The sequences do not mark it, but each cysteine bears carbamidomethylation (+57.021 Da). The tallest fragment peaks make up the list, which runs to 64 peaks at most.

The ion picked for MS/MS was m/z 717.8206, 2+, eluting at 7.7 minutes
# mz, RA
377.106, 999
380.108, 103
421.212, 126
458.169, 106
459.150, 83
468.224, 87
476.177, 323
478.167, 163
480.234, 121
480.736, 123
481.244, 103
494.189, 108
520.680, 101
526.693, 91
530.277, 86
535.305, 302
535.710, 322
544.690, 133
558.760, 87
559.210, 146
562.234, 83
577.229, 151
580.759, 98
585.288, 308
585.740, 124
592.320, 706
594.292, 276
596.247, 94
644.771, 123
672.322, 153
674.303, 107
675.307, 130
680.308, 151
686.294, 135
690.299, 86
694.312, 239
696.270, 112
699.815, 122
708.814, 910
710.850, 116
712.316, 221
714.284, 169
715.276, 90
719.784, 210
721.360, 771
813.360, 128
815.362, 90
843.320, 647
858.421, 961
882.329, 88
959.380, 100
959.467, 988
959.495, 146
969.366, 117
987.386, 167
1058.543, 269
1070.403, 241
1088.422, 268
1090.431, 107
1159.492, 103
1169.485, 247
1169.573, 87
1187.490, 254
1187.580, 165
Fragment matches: 377.106 = b3, 959.467 = y9, 858.421 = y8, 708.814 = prec-H2O²⁺, 721.360 = y7, 592.320 = y6, 843.320 = b7, 476.177 = b4, 535.710 = b10-H2O²⁺, 585.288 = y11-H2O²⁺, 535.305 = y5, 594.292 = y11²⁺, 1058.543 = y10, 1088.422 = b10, 1187.490 = b11, 1169.485 = b11-H2O, 1070.403 = b10-H2O, 714.284 = b6, 987.386 = b9, 1187.580 = y11, 577.229 = b5, 559.210 = b5-H2O, 644.771 = b12²⁺, 480.736 = y9²⁺ 13C, 480.234 = y9²⁺, 969.366 = b9-H2O, 696.270 = b6-H2O, 494.189 = b9²⁺, 674.303 = y12²⁺, 458.169 = b4-H2O, 1159.492 = a11, 959.380 = a9, 882.329 = b8-H2O, 1169.573 = y11-H2O
Top candidate: SCEVTHEGSTVTK
P(correct): 0.99
Alternatives: none close
Error: -13.2 ppm; Intensity explained: 75%; Cleavages seen: 12 of 12; Order not fixed by the main ion series: none

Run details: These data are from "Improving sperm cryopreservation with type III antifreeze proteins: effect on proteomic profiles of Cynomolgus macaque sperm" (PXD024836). Sample details: organism: Macaca fascicularis; material: sperm. For digestion, trypsin was used. Instrument = timsTOF Pro.